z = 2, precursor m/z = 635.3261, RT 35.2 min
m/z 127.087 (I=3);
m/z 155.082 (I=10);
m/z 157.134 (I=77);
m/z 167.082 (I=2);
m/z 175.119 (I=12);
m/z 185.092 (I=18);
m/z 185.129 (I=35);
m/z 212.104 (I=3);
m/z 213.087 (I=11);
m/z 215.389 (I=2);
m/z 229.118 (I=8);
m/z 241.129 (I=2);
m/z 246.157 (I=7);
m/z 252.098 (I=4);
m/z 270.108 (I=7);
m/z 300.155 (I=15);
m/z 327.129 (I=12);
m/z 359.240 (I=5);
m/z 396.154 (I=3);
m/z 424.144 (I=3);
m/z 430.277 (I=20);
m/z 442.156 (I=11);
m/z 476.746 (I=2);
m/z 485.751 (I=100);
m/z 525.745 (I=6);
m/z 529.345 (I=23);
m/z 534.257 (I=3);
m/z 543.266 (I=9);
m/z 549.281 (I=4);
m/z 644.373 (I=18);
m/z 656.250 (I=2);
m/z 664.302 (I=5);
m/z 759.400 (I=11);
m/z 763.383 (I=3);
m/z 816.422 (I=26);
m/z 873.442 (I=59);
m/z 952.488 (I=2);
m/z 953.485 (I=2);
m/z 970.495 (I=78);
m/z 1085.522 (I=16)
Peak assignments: internal PG-CO 127.087, internal PG 155.082, a2 157.134, y1 175.119, internal DP-CO 185.092, b2 185.129, internal PGG 212.104, internal DP 213.087, internal ID 229.118, y2 246.157, internal DPG 270.108, b3 300.155, internal DPGG 327.129, y3 359.240, y4 430.277, internal PGGDD 442.156, y10-H2O++ 476.746, y10++ 485.751, y5 529.345, y11-H2O++ 534.257, y11++ 543.266, y6 644.373, y7 759.400, y8 816.422, y9 873.442, y10-H2O 952.488, y10 970.495, y11 1085.522
Candidate: AIDPGGDDVALAR
Assignment confidence: 99%
Mods: none; Formula: C53H88N16O20; Theoretical neutral mass: 1268.6361 Da; Matched intensity: 94%; Bonds covered: 11 of 12; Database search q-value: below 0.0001; Species: Frankia alni

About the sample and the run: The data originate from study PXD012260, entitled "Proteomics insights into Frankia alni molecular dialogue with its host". Sample organism: Frankia alni ACN14a. Digestion protease: trypsin. The peptides were measured on Q Exactive.